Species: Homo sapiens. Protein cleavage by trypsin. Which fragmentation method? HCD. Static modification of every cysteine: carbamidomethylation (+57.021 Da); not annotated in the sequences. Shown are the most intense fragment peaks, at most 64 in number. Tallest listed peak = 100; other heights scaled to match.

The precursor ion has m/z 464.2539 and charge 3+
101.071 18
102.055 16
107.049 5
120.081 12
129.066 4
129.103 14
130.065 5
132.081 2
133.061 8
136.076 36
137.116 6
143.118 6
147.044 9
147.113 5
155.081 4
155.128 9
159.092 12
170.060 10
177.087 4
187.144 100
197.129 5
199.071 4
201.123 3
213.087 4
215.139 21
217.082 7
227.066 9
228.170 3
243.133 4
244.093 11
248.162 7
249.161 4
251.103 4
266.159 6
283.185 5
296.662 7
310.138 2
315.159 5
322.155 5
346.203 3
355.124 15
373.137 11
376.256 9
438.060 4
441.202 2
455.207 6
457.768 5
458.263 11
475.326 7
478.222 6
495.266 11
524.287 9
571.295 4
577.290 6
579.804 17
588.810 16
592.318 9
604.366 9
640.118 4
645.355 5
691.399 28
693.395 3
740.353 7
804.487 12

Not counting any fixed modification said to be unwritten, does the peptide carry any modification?
No modifications to list.

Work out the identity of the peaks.
mz,ion
187.144,a2
691.399,y6
215.139,b2
101.071,Q immonium
579.804,y10-H2O++
588.810,y10++
102.055,E immonium
355.124,internal EDQ-H2O
129.103,y1-H2O
804.487,y7
458.263,y8-NH3++
244.093,internal DQ
373.137,internal EDQ
524.287,y9++
604.366,y5
475.326,y4
217.082,internal SE
645.355,y11++
147.113,y1
197.129,b2-H2O
457.768,y8-H2O++
199.071,internal SE-H2O
243.133,internal LE
346.203,y6++
201.123,internal LS
441.202,b4-H2O

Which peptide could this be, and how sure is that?
TLEDQLSELKSK, 99%